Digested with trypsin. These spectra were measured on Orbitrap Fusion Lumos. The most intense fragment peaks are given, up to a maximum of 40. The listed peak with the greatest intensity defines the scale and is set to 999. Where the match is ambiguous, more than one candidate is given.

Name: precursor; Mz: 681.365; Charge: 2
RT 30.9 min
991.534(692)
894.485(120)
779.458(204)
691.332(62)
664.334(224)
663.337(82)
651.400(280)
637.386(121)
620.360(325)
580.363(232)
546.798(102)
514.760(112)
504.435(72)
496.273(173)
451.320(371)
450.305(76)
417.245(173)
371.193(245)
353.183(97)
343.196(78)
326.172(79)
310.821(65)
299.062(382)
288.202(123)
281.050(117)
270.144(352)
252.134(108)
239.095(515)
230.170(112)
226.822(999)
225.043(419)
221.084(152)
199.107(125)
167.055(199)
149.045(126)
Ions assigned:
b2	199.107
b3-H2O	252.134
b3	270.144
a4	343.196
b4-H2O	353.183
b4	371.193
y1	451.320
y6^2	496.273
y7^2	546.798
y2	580.363
y3	651.400
y4	779.458
y5	894.485
y6	991.534
Hits:
- TPATPDQAEK[TMTpro] | confident
Molecular formula: C52[13C]7H97N13[15N]2O21
Theoretical neutral mass: 1360.7159 Da
Bond coverage: 8 of 9
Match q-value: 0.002
Stretches of unproven order: T1-P2